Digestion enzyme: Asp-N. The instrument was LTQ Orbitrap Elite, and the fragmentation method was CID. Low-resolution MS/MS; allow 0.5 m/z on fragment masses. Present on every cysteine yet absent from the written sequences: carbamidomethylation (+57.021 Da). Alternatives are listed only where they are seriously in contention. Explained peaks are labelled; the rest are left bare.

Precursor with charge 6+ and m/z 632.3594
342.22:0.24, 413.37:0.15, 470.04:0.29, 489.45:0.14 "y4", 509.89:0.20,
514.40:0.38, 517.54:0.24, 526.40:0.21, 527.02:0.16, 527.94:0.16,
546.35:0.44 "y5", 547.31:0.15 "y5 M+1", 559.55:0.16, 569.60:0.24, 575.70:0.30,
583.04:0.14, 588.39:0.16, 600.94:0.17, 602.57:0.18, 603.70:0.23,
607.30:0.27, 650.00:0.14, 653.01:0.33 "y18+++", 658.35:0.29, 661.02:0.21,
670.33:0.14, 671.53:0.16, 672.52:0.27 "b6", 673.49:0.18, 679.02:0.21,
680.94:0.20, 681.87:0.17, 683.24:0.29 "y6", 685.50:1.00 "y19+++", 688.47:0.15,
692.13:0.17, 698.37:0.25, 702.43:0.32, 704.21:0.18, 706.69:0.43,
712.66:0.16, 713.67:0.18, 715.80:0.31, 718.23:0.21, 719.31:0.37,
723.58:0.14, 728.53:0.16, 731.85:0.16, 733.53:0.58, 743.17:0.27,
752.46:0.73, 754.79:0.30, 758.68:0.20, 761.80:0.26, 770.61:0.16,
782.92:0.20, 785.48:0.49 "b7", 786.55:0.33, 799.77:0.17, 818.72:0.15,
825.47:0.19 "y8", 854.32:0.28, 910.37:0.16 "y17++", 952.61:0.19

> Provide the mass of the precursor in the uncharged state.
Take the m/z, subtract 1.00728, multiply what remains by 6, and you get 3788.113 Da.

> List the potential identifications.
DTAERVLPYYKSTIVPHILKGEKVLIAAHGNSLR (confidence 99%)